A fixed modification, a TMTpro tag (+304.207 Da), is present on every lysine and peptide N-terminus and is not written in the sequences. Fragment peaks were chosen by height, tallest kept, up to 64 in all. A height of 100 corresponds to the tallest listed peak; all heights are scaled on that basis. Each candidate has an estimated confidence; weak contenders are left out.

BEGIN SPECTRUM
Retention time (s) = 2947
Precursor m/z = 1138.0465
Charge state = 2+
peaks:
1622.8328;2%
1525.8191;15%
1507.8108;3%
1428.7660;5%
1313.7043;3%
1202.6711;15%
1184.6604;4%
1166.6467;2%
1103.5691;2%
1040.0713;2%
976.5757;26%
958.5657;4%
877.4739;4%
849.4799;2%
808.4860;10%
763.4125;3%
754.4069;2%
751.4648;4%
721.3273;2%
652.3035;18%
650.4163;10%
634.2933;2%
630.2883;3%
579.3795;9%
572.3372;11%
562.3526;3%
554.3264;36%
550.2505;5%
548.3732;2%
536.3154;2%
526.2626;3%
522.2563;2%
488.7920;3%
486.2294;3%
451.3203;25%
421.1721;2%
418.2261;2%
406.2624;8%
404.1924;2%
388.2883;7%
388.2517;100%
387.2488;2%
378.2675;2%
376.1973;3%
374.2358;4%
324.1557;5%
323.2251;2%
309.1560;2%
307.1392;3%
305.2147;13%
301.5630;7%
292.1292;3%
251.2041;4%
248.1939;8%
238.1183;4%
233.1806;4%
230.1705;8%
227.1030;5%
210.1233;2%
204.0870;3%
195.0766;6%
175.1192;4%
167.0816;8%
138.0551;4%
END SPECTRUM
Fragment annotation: 451.3203 [y1], 579.3795 [y2], 650.4163 [y3], 751.4648 [y4], 808.4860 [y5], 976.5757 [y7], 488.7920 [y7(2+)], 1202.6711 [y9], 1428.7660 [y11], 1525.8191 [y12], 763.4125 [y12(2+)], 486.2294 [b1], 562.3526 [y2-NH3], 958.5657 [y7-H2O], 1184.6604 [y9-H2O], 1313.7043 [y10-H2O], 1507.8108 [y12-H2O], 754.4069 [y12-H2O(2+)], 652.3035 [b3-H3PO4], 324.1557 [PPE internal], 526.2626 [PAGTAQ internal], 550.2505 [PPEPE internal], 305.2147 [cleaved tag]
Call: T(+79.97)PS(+79.97)PPEPEPAGTAQK
Certainty: very high
Also possible: none
Mods: phosphorylation on T1 and phosphorylation on S3
Chemical formula: C81[13C]14H155N19[15N]4O36P2
Monoisotopic mass: 2274.0831 Da
Matched intensity: 40%
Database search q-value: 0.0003
Precursor neutral mass: 2274.078 Da

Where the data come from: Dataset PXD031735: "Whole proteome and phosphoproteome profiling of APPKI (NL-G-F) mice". The analysed material came from Mus musculus. Sample conditions: material: brain. The peptides come from proteins digested with trypsin. The instrument was Q Exactive HF, and the fragmentation method was HCD.